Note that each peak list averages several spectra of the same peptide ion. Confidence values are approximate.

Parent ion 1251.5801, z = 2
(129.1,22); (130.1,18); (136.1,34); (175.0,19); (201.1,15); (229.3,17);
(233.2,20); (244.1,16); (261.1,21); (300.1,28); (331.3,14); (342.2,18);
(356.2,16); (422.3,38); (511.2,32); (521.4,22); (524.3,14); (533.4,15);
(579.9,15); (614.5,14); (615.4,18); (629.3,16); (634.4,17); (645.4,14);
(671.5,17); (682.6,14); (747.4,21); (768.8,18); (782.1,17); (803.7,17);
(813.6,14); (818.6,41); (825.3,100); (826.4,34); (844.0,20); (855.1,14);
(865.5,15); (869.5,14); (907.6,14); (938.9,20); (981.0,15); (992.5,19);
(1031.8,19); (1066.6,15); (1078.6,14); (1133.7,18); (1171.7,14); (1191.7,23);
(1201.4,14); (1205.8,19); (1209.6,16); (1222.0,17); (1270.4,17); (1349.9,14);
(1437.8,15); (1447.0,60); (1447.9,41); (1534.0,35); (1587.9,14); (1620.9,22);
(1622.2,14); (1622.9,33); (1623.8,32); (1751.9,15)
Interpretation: M[+15.9949]LMNGTSMSSPSAC[+57.0215]GGVALLVSGMK
Probability: 0.80
Next best: MLM[+15.9949]NGTSMSSPSAC[+57.0215]GGVALLVSGMK (prob. 0.15)
The doubt is over which residue is modified.
Labelled peaks for the first candidate: {"y4": 422.3, "y5": 521.4, "y6": 634.4, "y7": 747.4, "y8": 818.6, "y11": 1031.8, "y12": 1191.7, "y14": 1349.9, "y15": 1447.0, "y16": 1534.0, "y17": 1620.9, "y18": 1751.9, "b2": 261.1, "y1-H2O": 129.1, "b8-NH3": 865.5, "a2": 233.2, "y15 isotope": 1447.9}

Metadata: The sample material stems from Zea mays. Frag. method: HCD. Low-resolution MS/MS; allow 0.5 m/z on fragment masses.